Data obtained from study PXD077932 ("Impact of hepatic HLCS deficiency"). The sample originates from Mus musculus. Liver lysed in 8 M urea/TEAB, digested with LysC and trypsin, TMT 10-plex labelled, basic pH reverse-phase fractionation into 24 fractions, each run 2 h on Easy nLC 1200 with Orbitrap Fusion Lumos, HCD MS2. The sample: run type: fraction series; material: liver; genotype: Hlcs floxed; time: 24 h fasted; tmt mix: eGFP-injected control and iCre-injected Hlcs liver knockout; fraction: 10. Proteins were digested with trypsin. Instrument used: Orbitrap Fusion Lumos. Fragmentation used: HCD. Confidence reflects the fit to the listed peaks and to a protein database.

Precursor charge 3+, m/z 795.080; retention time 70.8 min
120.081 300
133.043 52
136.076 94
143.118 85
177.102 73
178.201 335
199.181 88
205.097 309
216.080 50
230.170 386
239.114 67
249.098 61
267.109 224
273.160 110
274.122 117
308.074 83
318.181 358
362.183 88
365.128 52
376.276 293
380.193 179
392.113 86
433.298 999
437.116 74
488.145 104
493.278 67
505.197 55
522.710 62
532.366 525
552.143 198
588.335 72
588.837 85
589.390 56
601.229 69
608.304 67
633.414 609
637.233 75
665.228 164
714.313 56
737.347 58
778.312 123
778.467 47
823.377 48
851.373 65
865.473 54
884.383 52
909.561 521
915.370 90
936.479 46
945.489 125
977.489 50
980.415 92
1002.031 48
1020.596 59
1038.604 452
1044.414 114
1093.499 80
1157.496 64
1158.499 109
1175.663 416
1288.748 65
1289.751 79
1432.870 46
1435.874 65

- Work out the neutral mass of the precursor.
  2382.218 Da, which is the difference m/z − 1.00728 multiplied by 3.

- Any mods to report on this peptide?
  Yes, record carbamidomethylation on C5, oxidation on M6 and a TMT 6/10/11-plex tag on K18.

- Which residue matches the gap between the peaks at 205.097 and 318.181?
  With a residue mass of 113.084, leucine or isoleucine (L/I) matches the gap of 113.084.

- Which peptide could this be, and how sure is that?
  1. FGIIC[Carbamidomethyl]M[Oxidation]EDLIHEIYTVGK[TMT6plex] (prob. 0.99)

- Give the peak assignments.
  F immonium	120.081
C(cam) immonium	133.043
Y immonium	136.076
a2	177.102
b2	205.097
whole tag	230.170
internal-HE-CO	239.114
internal-HE-H2O	249.098
internal-HE	267.109
internal-IC[Carbamidomethyl]	274.122
internal-C[Carbamidomethyl]M[Oxidation]	308.074
b3	318.181
internal-IHE-H2O	362.183
y1	376.276
internal-IHE	380.193
internal-M[Oxidation]ED	392.113
y2	433.298
internal-C[Carbamidomethyl]M[Oxidation]E	437.116
internal-LIHE	493.278
internal-M[Oxidation]EDL	505.197
y3	532.366
internal-C[Carbamidomethyl]M[Oxidation]ED	552.143
y8^2	588.335
y8^2 M+1	588.837
y4	633.414
y5-H2O	778.467
y6	909.561
y7-H2O	1020.596
y7	1038.604
y8	1175.663
y9	1288.748
y9 M+1	1289.751